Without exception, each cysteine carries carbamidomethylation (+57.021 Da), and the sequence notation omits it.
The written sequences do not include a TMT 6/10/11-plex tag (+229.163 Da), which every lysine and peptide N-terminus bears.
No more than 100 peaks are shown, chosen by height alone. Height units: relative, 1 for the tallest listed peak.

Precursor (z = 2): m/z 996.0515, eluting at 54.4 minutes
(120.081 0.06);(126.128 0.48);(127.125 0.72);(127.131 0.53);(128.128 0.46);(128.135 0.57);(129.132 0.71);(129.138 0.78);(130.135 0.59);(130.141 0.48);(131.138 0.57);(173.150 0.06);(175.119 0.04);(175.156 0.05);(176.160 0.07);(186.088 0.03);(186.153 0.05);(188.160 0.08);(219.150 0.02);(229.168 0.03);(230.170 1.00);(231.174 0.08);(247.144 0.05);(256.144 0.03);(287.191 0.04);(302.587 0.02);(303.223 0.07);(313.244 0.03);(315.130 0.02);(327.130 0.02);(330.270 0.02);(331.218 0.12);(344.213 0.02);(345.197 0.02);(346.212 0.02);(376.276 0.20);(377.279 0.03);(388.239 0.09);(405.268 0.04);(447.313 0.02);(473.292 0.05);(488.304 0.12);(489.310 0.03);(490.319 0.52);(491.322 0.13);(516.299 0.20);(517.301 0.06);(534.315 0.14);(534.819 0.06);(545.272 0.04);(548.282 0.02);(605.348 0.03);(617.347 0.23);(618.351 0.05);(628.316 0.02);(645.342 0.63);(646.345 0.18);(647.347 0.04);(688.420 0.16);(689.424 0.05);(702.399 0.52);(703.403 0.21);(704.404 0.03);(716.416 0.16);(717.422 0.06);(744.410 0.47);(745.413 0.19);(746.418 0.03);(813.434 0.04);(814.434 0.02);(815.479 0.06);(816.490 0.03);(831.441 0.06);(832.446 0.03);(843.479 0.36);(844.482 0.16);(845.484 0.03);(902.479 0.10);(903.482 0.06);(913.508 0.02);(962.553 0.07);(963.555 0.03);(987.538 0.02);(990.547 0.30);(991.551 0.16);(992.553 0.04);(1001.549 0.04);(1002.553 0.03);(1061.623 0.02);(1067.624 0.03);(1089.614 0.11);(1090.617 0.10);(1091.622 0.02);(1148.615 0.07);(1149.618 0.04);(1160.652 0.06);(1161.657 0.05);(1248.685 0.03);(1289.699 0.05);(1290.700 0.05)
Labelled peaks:
mz,ion
120.081,immonium F
126.128,reporter ion
127.125,reporter ion
127.131,reporter ion
128.128,reporter ion
128.135,reporter ion
129.132,reporter ion
129.138,reporter ion
130.135,reporter ion
130.141,reporter ion
131.138,reporter ion
186.088,internal GQ
219.150,internal VF-CO
230.170,intact tag
231.174,intact tag 13C
247.144,internal VF
303.223,a1
315.130,internal GQE
327.130,internal PDN
331.218,b1
346.212,internal VVF
376.276,y1
377.279,y1 13C
388.239,b2
473.292,y2-NH3
488.304,a3
489.310,a3 13C
490.319,y2
491.322,y2 13C
516.299,b3
517.301,b3 13C
605.348,y3
617.347,a4
618.351,a4 13C
628.316,b4-NH3
645.342,b4
646.345,b4 13C
647.347,b4 13C2
702.399,y4
703.403,y4 13C
704.404,y4 13C2
716.416,a5
717.422,a5 13C
744.410,b5
745.413,b5 13C
746.418,b5 13C2
813.434,y5-H2O
814.434,y5-H2O 13C
815.479,a6
816.490,a6 13C
831.441,y5
832.446,y5 13C
843.479,b6
844.482,b6 13C
845.484,b6 13C2
902.479,y6
903.482,y6 13C
962.553,a7
963.555,a7 13C
987.538,prec-NH3++
990.547,b7
991.551,b7 13C
992.553,b7 13C2
1001.549,y7
1002.553,y7 13C
1061.623,a8
1089.614,b8
1090.617,b8 13C
1091.622,b8 13C2
1148.615,y8
1149.618,y8 13C
1160.652,b9
1161.657,b9 13C
1289.699,b10
1290.700,b10 13C
Candidate: TGQEVVFVAEPDNK
Reliability: 99%
Mods: only the fixed ones
Chemical formula: C83[13C]8H145N19[15N]2O28
Monoisotopic mass: 1990.0777 Da
Error: +5.4 ppm
Protein's organism: Mus musculus
Stretches of unproven order: none

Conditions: Species sampled: Mus musculus. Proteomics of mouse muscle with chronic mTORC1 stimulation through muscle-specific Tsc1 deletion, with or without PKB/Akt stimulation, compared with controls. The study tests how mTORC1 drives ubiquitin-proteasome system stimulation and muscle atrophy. Gastrocnemius or tibialis anterior lysed in SDC, trypsin digested, TMT 10-plex labeled, high-pH fractionated into 12 fractions; nanoLC (EASY-nLC 1000, C18, 90 min gradient) on Q Exactive HF, HCD. Recorded for this sample: material: skeletal muscle. The digesting enzyme was trypsin. Measured on Q Exactive HF.